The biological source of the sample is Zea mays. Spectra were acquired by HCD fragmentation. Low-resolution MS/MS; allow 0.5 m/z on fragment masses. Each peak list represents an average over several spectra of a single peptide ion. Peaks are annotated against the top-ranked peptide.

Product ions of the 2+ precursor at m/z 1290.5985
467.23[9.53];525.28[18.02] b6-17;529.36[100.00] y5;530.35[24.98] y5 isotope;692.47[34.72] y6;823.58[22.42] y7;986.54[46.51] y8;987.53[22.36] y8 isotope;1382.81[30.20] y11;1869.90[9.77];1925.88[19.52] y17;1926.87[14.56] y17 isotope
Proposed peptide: GPDGNTIGPSMGNPWIYMYPN[Deamidated]GLK 90%
Molecular formula: C116H170N28O35S2 | Share of listed intensity explained: 95% | Bond coverage: 6 of 23 | Residues whose order the peaks leave open: G1-I7, G8-N13, P14-I16, P20-K24